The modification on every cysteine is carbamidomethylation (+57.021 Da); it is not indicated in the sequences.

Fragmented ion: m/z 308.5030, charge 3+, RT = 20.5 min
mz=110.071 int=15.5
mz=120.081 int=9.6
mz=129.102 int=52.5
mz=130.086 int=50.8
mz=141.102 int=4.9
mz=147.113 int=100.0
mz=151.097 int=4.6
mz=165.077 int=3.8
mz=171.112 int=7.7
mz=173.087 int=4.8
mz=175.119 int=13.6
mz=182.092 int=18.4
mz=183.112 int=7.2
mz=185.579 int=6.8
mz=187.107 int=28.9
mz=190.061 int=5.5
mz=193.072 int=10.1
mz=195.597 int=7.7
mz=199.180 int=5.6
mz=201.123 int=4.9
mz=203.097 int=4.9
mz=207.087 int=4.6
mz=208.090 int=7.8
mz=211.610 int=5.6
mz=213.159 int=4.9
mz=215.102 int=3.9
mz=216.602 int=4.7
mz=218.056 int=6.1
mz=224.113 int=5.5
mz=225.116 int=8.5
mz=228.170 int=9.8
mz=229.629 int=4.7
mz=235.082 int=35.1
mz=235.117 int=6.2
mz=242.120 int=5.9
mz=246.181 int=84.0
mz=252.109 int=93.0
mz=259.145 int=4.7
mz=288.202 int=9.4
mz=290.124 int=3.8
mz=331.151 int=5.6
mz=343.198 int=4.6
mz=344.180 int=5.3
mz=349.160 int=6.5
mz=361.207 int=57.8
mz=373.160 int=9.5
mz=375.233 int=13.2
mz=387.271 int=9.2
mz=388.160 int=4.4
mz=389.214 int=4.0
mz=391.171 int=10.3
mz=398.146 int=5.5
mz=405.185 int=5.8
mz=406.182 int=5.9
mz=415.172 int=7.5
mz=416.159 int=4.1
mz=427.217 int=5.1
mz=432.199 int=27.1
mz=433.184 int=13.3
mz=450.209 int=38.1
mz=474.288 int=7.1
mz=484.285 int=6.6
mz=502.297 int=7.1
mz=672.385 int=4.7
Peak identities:
147.113	y1+
246.181	y2+
361.207	y3+
474.288	y4+
672.385	y6+
252.109	b2+
349.160	b3+
450.209	b4+
129.102	y1-H2O+
130.086	y1-NH3+
228.170	y2-H2O+
343.198	y3-H2O+
344.180	y3-NH3+
235.082	b2-NH3+
331.151	b3-H2O+
432.199	b4-H2O+
433.184	b4-NH3+
216.602	b4-H2O++
224.113	a2+
187.107	internal DV-CO
215.102	internal DV
235.117	internal HP
427.217	internal PTLD
110.071	imm. H
Possible peptides:
  NHPTLDVK [99%]
Modifications: none
Calculated monoisotopic mass: 922.4872 Da
Precursor mass error: -0.1 ppm
Explained intensity: 70%
Cleavages seen: 6 of 7
Source protein: glutamate synthase (ferredoxin) (AXG93_3217s1470, A0A176VWF3)
Position in protein: 432-439
Species: Marchantia polymorpha
Residues whose order the peaks leave open: N1-H2

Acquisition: Origin (species): Marchantia polymorpha. Conditions of this sample: run type: fraction series; material: thallus with rhizoids; pooled conditions: Tak-1, Tak-2, Mpfer-1, Mpmri-1; extract: strong cation exchange fractionation; fraction: SCX fraction 8. Proteolytic enzyme: trypsin. Fragmentation was carried out by HCD, with Q Exactive Plus as the instrument.